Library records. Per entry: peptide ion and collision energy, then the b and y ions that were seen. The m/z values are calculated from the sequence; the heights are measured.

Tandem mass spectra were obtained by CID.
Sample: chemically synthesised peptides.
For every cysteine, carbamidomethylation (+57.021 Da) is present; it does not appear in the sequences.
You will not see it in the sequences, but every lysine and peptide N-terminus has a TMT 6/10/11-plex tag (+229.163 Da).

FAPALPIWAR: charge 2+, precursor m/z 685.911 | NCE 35
246.156 10 y(2)+
377.239 490 b(1)+
378.232 90 y(6)++
413.750 50 y(7)++
432.235 20 y(3)+
448.276 549 b(2)+
497.795 10 y(9)++
545.319 20 y(4)+
616.366 140 b(4)+
642.372 230 y(5)+
729.450 440 b(5)+
755.456 40 y(6)+
826.502 60 b(6)+
923.546 999 y(8)+
939.586 220 b(7)+
994.583 470 y(9)+
1125.666 40 b(8)+
1196.703 90 b(9)+

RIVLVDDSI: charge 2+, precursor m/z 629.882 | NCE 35
219.134 10 y(2)+
356.258 30 b(4)++
386.271 20 b(1)+
405.792 100 b(5)++
463.305 579 b(6)++
499.355 100 b(2)+
520.819 999 b(7)++
548.256 10 y(5)+
564.335 500 b(8)++
598.424 70 b(3)+
711.508 40 b(4)+
810.576 70 b(5)+
925.603 30 b(6)+
1040.630 30 b(7)+
1127.662 20 b(8)+

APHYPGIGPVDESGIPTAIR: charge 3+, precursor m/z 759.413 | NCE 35
230.648 100 y(4)++
268.163 60 b(3)++
279.174 30 y(5)++
288.203 20 y(2)+
301.207 60 b(1)+
349.695 70 b(4)++
359.240 30 y(3)+
398.260 70 b(2)+
407.743 10 y(8)++
426.732 20 b(6)++
460.288 40 y(4)+
472.264 30 y(9)++
511.785 230 b(8)++
529.777 30 y(10)++
535.319 70 b(3)+
560.311 50 b(9)++
579.312 30 y(11)++
627.838 90 y(12)++
656.349 60 y(13)++
667.359 260 b(11)++
670.425 290 y(6)+
698.382 999 b(4)+
712.891 50 y(14)++
727.446 599 y(7)+
731.880 380 b(12)++
741.402 330 y(15)++
775.396 100 b(13)++
789.928 829 y(16)++
795.435 110 b(5)+
803.907 200 b(14)++
814.478 230 y(8)+
852.457 80 b(6)+
860.449 430 b(15)++
908.975 40 b(16)++
939.989 50 y(18)++
943.521 260 y(9)+
959.499 170 b(17)++
965.541 210 b(7)+
988.515 40 y(19)++
995.018 50 b(18)++
1022.562 210 b(8)+
1051.560 90 b(19)++
1058.548 400 y(10)+
1157.616 40 y(11)+
1218.683 50 b(10)+
1254.669 220 y(12)+
1311.690 250 y(13)+
1424.774 20 y(14)+
1481.796 20 y(15)+
1578.849 30 y(16)+

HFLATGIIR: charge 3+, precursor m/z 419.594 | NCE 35
175.119 30 y(1)+
257.652 270 b(2)++
280.182 180 y(5)++
288.203 90 y(2)+
314.194 999 b(3)++
315.700 60 y(6)++
349.713 689 b(4)++
367.229 240 b(1)+
372.242 30 y(7)++
400.237 340 b(5)++
401.287 130 y(3)+
428.748 70 b(6)++
445.777 40 y(8)++
458.309 490 y(4)+
485.290 50 b(7)++
514.298 569 b(2)+
541.832 20 b(8)++
559.356 589 y(5)+
627.382 170 b(3)+
630.393 919 y(6)+
698.419 120 b(4)+
743.477 50 y(7)+
856.488 10 b(6)+

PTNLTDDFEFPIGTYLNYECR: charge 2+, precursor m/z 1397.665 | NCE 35
428.271 20 b(2)+
542.314 150 b(3)+
627.255 120 y(4)+
655.398 160 b(4)+
741.298 100 y(5)+
756.445 110 b(5)+
854.383 150 y(6)+
871.472 669 b(6)+
986.499 999 b(7)+
1017.446 150 y(7)+
1019.946 20 y(16)++
1070.470 20 y(17)++
1118.494 110 y(8)+
1127.012 10 y(18)++
1133.568 190 b(8)+
1175.515 370 y(9)+
1184.034 10 y(19)++
1234.557 120 y(20)++
1262.610 769 b(9)+
1288.599 80 y(10)+
1385.652 320 y(11)+
1409.679 330 b(10)+
1506.731 60 b(11)+
1532.720 519 y(12)+
1619.815 140 b(12)+
1661.763 120 y(13)+
1676.837 40 b(13)+
1777.885 40 b(14)+
1808.831 729 y(14)+
1923.858 509 y(15)+
1940.948 20 b(15)+

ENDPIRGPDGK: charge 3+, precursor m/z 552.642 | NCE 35
376.276 10 y(1)+
433.297 150 y(2)+
473.256 20 b(2)+
477.764 40 b(6)++
534.822 999 y(8)++
588.283 500 b(3)+
612.315 190 b(9)++
645.377 10 y(4)+
649.357 20 y(10)++
702.398 40 y(5)+

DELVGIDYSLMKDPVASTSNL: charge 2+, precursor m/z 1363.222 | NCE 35
474.240 110 b(2)+
587.324 140 b(3)+
686.392 190 b(4)+
743.414 140 b(5)+
788.415 110 y(8)+
856.498 130 b(6)+
903.442 20 y(9)+
912.005 110 b(12)++
969.518 999 b(13)++
971.525 430 b(7)+
1018.045 50 b(14)++
1067.579 140 b(15)++
1070.064 10 y(18)++
1103.098 150 b(16)++
1126.606 20 y(19)++
1134.588 80 b(8)+
1146.614 50 b(17)++
1191.127 40 y(20)++
1197.137 20 b(18)++
1221.620 50 b(9)+
1240.653 30 b(19)++
1260.700 80 y(10)+
1297.675 150 b(20)++
1334.704 60 b(10)+
1391.740 70 y(11)+
1465.745 70 b(11)+
1504.824 50 y(12)+
1591.856 50 y(13)+
1754.920 210 y(14)+
1823.002 80 b(12)+
1869.947 70 y(15)+
1938.029 300 b(13)+
1983.031 20 y(16)+

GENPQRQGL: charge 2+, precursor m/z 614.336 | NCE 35
287.192 80 b(1)+
317.182 40 y(3)+
416.234 539 b(2)+
456.248 789 b(6)++
473.283 90 y(4)+
520.278 240 b(7)++
530.277 999 b(3)+
548.788 210 b(8)++
601.342 30 y(5)+
627.330 60 b(4)+
698.394 569 y(6)+
755.389 380 b(5)+
812.437 649 y(7)+
911.490 80 b(6)+
941.480 60 y(8)+

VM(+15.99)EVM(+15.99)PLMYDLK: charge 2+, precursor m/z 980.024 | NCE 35
329.239 10 b(1)+
376.276 30 y(1)+
489.360 130 y(2)+
604.387 10 y(3)+
605.317 20 b(3)+
704.385 40 b(4)+
767.450 20 y(4)+
851.420 30 b(5)+
948.473 999 b(6)+
1108.627 60 y(7)+
1192.598 20 b(8)+
1255.663 20 y(8)+
1354.731 10 y(9)+
1355.661 20 b(9)+
1470.688 80 b(10)+
1583.772 10 b(11)+
1630.809 10 y(11)+